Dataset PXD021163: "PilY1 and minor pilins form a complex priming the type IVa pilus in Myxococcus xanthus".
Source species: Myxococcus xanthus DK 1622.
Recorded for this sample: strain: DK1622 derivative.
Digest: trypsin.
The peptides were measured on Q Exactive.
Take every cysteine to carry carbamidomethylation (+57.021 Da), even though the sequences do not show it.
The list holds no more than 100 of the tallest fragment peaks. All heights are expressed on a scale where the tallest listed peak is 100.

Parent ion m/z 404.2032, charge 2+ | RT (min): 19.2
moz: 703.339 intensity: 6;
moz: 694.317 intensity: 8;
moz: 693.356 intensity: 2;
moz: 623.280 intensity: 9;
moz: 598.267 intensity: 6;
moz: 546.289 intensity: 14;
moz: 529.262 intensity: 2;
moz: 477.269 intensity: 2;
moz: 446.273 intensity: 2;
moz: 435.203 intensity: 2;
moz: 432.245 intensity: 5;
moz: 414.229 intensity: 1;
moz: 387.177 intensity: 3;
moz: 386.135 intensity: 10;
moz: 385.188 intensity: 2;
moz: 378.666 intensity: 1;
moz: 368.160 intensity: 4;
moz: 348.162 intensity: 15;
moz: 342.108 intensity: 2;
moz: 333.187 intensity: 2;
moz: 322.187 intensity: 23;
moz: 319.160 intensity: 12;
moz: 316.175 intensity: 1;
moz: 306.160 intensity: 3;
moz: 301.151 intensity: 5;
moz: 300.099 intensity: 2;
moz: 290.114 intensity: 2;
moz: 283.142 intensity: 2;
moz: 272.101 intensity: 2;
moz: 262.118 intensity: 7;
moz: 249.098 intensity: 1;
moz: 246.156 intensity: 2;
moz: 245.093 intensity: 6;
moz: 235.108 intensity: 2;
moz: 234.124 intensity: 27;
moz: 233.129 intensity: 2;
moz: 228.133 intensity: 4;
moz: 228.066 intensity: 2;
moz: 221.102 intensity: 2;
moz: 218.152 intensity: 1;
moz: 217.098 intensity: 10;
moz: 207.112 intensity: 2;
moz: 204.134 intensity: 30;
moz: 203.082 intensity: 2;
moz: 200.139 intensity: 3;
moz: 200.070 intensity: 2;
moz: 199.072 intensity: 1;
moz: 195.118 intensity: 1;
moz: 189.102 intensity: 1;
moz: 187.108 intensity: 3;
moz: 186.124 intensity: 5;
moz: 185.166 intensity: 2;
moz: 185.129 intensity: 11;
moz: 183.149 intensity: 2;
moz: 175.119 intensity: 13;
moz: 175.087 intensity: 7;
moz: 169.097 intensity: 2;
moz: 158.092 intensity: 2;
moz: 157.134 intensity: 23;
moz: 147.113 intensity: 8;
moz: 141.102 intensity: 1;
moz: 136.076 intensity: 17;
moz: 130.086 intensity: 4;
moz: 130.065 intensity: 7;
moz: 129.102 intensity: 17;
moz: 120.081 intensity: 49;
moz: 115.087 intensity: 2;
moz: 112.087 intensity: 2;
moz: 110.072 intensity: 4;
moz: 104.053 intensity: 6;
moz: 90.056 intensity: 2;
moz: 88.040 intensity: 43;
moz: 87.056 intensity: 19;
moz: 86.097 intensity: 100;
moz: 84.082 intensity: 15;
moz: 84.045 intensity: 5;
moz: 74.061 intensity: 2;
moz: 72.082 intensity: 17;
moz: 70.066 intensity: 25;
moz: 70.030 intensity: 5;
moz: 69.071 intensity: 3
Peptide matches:
1. NFNLDGK (confidence 99%)
Molecular formula: C35H54N10O12 | Monoisotopic mass: 806.3923 Da | Bonds covered: 6 of 6 | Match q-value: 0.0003 | Protein match: Terpene synthase (MXAN_6247, Q1CYZ7) | Residues: 680-686 | Precursor neutral mass: 806.392 Da
Assigned peaks: Imm-K-NH3 84.082; Imm-L/I 86.097; a1 87.056; Imm-D 88.040; Imm-F 120.081; y1-H2O 129.102; y1-NH3 130.086; y1 147.113; y2-H2O 186.124; y2-NH3 187.108; int(NL-CO) 200.139; y2 204.134; int(NL) 228.133; a2 234.124; b2-NH3 245.093; b2 262.118; y3-H2O 301.151; y3 319.160; a3 348.162; y4-H2O 414.229; y4 432.245; y5-NH3 529.262; y5 546.289; y6 693.356